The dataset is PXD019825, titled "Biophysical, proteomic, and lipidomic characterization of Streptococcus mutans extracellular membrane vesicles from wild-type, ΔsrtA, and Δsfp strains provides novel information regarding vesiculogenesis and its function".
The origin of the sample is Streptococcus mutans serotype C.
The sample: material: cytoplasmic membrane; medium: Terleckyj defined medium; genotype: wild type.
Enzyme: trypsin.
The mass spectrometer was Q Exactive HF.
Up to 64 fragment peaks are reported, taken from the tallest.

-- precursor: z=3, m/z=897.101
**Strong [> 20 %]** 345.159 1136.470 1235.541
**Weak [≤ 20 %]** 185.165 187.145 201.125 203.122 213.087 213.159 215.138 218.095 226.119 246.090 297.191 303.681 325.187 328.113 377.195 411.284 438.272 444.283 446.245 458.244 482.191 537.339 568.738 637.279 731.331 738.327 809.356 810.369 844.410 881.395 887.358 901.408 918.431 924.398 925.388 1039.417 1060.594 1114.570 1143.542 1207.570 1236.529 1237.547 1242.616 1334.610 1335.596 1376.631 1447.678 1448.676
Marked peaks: y3 +AMR = 377.195; y5 +ME = 637.279; y6 +T = 738.327; y7 +A = 809.356; y8 +D = 924.398; y9 +D = 1039.417; y10 +P = 1136.470; y10^2+ = 568.738; y11 +V = 1235.541; y12 +V = 1334.610; y13 +L = 1447.678; b2 +NM = 246.090; b3 +V = 345.159; b4 +I = 458.244; b9 = 918.431; b12 +PAG = 1143.542; b13 +V = 1242.616; b9-17 = 901.408; a2 = 218.095; VI-28 internal = 185.165; IS internal = 201.125; PD internal = 213.087; VI internal = 213.159; PAG internal = 226.119; PAGV internal = 325.187; PDD internal = 328.113; PAGVL internal = 438.272; PAGVLV internal = 537.339; y13 13C = 1448.676
Interpretation: NMVISNSATPAGVLVVPDDATMEAMR [almost certain, 99%]
Modified residues: none; Chemical formula: C112H189N31O39S3; Matched intensity: 79%; Backbone bonds with an ion: 15 of 25; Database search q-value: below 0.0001; Protein: ABC transporter permease (IGS65_003195, A0AAX1K450); Residues: 451-476; Taxon: Streptococcus mutans; Observed mass: 2688.281 Da; Order taken from the database: N1-M2, S5-T9, P10-G12, M22-E23, A24-R26